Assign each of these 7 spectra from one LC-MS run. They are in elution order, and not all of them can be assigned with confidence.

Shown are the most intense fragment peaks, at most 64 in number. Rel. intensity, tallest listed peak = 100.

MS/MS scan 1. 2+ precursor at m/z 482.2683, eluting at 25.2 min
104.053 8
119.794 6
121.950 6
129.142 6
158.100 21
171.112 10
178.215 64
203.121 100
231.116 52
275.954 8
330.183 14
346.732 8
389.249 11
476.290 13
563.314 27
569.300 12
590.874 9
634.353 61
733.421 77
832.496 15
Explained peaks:
ion	m/z
y2 +K[GG]K	389.25
y3 +S	476.29
y4 +S	563.31
y5 +A	634.35
y6 +V	733.42
y7 +V	832.50
b2 +MV	231.12
b3 +V	330.18
a2	203.12
int. VA	171.11
imm M	104.05
Top hit: MVVASSK[GG]K
Probability: 0.70
Could also be: MVVASSKK[GG] - 0.30
Localization is not certain.
From protein: C-1-tetrahydrofolate synthase, cytoplasmic (MTHFD1, P11586)
Residues: 589-596

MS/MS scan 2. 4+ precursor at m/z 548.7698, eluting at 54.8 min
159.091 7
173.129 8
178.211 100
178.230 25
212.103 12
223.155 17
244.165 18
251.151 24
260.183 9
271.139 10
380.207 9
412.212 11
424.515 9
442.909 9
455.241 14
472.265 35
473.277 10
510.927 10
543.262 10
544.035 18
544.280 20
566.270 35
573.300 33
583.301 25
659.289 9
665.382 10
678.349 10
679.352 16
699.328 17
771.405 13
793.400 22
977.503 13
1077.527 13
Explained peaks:
ion	m/z
y2 +PK	244.17
y5 +TNN	573.30
y8 +DFK[GG]	1077.53
b2 +HL	251.15
b4 +FG	455.24
b5 +Q	583.30
b3-H2O	380.21
b5-NH3	566.27
a2	223.16
Top hit: HLFGQPNSAYDFK[GG]TNNPK
Probability: 0.90
Chemical formula: C98H142N28O30
Calculated mass: 2191.0447 Da
Bonds covered: 6 of 17
From protein: Structural maintenance of chromosomes protein 2 (SMC2, O95347)
Residues: 946-963
Residues the ladder does not order: H1-L2, F3-G4, P6-Y10, D11-K13, T14-N16, P17-K18

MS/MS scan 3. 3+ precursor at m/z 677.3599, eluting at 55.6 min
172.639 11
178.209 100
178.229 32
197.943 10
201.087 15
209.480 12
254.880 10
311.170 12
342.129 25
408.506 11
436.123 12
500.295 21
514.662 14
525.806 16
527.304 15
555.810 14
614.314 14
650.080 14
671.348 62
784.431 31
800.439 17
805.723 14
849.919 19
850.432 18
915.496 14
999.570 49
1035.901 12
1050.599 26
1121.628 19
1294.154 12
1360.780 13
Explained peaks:
ion	m/z
y7	671.35
y8 +I	784.43
y16++	915.50
b2 +EA	201.09
Top hit: EALTK[GG]QGYQLIGSHSGVK
Probability: 0.90
Chemical formula: C88H144N26O29
Calculated mass: 2029.0593 Da
Bonds covered: 3 of 17
From protein: S-adenosyl-L-methionine-dependent tRNA 4-demethylwyosine synthase TYW1 (TYW1, Q9NV66)
Residues: 362-379
Residues the ladder does not order: E1-A2, L3-L10, G12-K18

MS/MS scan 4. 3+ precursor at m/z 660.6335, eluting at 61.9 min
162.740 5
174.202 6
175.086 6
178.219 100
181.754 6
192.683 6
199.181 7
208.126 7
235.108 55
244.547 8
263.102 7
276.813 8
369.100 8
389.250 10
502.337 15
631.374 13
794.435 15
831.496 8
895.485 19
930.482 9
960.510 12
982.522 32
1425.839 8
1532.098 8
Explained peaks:
ion	m/z
y2 +K[GG]K	389.25
y3 +L	502.34
y4 +E	631.37
y5 +Y	794.44
y6 +T	895.49
y7 +S	982.52
b2 +DF	263.10
a2	235.11
Top hit: DFC[Carbamidomethyl]SQSC[Carbamidomethyl]LSTYELK[GG]K
Probability: 0.95
Chemical formula: C83H130N22O30S2
Calculated mass: 1978.8765 Da
Bonds covered: 7 of 14
From protein: Zinc finger MYM-type protein 4 (ZMYM4, Q5VZL5)
Residues: 415-429
Residues the ladder does not order: D1-F2, C3-L8, K14-K15

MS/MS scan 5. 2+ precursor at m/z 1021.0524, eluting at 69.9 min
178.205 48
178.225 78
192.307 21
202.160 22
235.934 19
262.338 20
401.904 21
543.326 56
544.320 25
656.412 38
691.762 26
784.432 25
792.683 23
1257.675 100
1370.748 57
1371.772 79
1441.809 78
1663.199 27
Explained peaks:
ion	m/z
y5	543.33
y6 +L	656.41
y12	1257.68
y13 +L	1370.75
y14 +A	1441.81
b7	784.43
Top hit: TNAAK[GG]ALGTTNIDLPASLR
Probability: 0.90
Chemical formula: C86H149N27O30
Calculated mass: 2040.0964 Da
Bonds covered: 5 of 18
From protein: Arginine/serine-rich protein 1 (RSRP1, Q9BUV0)
Residues: 184-202
Residues the ladder does not order: T1-K5, G8-D13, P15-R19

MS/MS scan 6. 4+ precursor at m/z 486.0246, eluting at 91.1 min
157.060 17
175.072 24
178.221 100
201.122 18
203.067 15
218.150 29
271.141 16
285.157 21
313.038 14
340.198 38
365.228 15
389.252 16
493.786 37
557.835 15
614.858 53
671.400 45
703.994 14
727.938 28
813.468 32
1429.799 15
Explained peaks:
ion	m/z
y2 +AK	218.15
y9++	493.79
y10++ +K[GG]	614.86
y11++ +L	671.40
y12++ +L	727.94
y14++ +GN	813.47
b2 +SD	203.07
y2-NH3	201.12
a2	175.07
int. LGN	285.16
Top hit: SDLGNLLK[GG]ALGRLEEAK
Probability: 0.90
Chemical formula: C83H145N25O28
Calculated mass: 1940.0691 Da
Bonds covered: 7 of 16
From protein: UDP-N-acetylglucosamine--peptide N-acetylglucosaminyltransferase 110 kDa subunit (OGT, O15294)
Residues: 161-177
Residues the ladder does not order: S1-D2, G4-N5, A9-E15, A16-K17

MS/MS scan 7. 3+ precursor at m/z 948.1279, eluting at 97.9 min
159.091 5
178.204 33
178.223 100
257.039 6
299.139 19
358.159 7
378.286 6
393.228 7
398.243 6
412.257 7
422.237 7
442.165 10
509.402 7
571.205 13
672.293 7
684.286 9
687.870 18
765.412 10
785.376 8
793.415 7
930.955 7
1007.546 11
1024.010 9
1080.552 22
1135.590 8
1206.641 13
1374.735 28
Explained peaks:
ion	m/z
y3 +AFR	393.23
y6 +MQL	765.41
y7 +K[GG]	1007.55
y8 +Q	1135.59
y9 +A	1206.64
y11 +PA	1374.74
y11++	687.87
y15++	930.96
b3 +YYD	442.17
b4 +E	571.21
b5 +I	684.29
a2	299.14
int. DEI	358.16
int. IINA	412.26
Top hit: YYDEIINALEEDPAAQK[GG]MQLAFR
Probability: 0.90
Chemical formula: C126H192N32O41S
Calculated mass: 2841.3643 Da
Bonds covered: 10 of 22
From protein: Plexin-B2 (PLXNB2, O15031)
Residues: 1801-1823
Residues the ladder does not order: Y1-D3, I6-A8, L9-D12, P13-A14, M18-L20, A21-R23

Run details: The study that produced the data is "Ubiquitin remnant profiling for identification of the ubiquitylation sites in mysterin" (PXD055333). Taxonomy: Homo sapiens. Sample details: strain: HEK293T; material: cells; genotype: mysterin RING finger mutant (H4014N) overexpression; extract: K-ε-GG ubiquitin remnant peptide enrichment. The proteins were cleaved with trypsin. Measured on Orbitrap Fusion Lumos (HCD).